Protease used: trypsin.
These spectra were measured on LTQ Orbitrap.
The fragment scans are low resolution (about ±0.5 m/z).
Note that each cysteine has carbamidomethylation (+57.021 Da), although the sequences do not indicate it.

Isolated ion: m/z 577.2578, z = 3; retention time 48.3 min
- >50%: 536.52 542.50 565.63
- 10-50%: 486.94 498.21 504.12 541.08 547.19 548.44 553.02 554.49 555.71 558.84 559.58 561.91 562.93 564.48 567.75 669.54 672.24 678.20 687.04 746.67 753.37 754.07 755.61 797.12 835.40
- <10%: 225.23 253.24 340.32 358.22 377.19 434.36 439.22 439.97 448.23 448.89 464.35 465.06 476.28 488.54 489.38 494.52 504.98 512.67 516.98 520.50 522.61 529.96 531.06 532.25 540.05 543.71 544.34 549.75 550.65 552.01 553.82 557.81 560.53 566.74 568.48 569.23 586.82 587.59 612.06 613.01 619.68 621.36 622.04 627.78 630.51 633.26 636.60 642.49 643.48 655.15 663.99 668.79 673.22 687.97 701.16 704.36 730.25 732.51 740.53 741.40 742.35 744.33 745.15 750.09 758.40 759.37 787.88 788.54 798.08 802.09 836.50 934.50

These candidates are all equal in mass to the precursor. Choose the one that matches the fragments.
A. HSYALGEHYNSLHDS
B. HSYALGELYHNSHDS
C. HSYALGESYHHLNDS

A, sequence HSYALGEHYNSLHDS. Matches (b and y ions) = 16 for A, 12 for B and 10 for C.

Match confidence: firm, 99%
Peak identities: 225.23 b2, 358.22 y3, 486.94 y8++, 504.12 b13+++, 542.50 b14+++ or y9-H2O++, 672.24 y6, 678.20 b12-H2O++ or b12-NH3++, 687.04 b12++, 753.37 y13++, 755.61 b13++, 758.40 b7, 797.12 y14++, 835.40 y7, 836.50 y7 isotope